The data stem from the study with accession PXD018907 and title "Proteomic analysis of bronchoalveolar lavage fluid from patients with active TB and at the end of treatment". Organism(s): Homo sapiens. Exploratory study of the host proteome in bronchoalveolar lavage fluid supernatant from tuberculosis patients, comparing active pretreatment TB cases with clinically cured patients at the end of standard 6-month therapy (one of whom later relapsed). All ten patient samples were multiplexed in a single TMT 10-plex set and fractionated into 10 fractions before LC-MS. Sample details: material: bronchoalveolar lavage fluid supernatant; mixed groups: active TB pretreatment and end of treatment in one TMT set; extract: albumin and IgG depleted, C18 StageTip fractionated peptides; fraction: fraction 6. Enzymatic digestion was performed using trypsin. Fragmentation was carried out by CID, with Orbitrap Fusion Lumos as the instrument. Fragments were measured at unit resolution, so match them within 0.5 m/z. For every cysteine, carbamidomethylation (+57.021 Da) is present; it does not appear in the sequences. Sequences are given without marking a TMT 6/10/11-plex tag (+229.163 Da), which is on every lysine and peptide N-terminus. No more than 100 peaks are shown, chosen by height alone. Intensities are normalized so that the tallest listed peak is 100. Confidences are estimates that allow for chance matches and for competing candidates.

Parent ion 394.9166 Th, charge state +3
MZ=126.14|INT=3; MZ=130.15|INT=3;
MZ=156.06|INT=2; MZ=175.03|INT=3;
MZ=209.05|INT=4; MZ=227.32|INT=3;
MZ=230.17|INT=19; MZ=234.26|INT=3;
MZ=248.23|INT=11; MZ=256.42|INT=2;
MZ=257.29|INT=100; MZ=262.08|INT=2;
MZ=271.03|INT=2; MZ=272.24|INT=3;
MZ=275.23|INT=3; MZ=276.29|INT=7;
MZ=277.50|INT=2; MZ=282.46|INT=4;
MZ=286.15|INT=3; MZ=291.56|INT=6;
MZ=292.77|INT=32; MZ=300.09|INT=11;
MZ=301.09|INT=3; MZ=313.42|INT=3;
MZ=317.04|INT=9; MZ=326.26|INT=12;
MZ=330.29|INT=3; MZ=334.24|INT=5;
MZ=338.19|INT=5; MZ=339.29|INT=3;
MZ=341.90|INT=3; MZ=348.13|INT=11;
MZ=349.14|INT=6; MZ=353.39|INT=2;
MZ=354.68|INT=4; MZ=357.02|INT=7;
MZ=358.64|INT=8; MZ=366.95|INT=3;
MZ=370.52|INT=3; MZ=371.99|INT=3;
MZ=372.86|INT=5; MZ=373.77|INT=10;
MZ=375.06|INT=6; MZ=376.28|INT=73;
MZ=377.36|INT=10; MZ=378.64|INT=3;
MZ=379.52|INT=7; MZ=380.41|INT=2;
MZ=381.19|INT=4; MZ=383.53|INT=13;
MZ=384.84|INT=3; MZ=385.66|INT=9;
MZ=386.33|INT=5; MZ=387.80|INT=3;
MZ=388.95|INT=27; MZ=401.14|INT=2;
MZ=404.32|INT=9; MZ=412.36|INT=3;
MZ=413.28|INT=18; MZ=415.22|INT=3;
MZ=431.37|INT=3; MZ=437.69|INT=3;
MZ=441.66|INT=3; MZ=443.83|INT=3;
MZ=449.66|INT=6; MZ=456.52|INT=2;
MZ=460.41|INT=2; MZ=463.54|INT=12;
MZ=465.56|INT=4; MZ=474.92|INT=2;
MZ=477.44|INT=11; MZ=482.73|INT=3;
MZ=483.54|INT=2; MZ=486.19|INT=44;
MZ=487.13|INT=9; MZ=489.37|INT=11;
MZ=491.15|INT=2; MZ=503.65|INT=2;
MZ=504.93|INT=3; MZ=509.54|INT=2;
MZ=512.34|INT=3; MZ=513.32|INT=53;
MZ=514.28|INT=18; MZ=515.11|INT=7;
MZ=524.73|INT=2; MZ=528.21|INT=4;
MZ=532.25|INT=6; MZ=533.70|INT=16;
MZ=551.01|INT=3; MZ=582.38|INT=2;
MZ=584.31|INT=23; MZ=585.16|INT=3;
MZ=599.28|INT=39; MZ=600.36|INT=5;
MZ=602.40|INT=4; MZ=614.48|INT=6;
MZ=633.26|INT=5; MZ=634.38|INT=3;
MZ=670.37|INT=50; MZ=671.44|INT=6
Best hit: ANALAHK
Confidence: 0.99
Modified residues: only the fixed ones; Calculated mass: 1181.7286 Da; Cleavages seen: 5 of 6; Precursor neutral mass: 1181.728 Da; Peptide ends: one end was not made by the enzyme; Order not fixed by the main ion series: A1-N2
Assigned peaks: 257.29: y2 2+ or y5 3+, 292.77: y3 2+, 300.09: b4 2+, 376.28: y1, 377.36: y1 isotope, 388.95: parent-H2O 3+, 404.32: b6 2+, 415.22: b2, 486.19: b3, 487.13: b3 isotope, 513.32: y2, 514.28: y2 isotope, 584.31: y3, 585.16: y3 isotope, 599.28: b4, 600.36: b4 isotope, 670.37: b5, 671.44: b5 isotope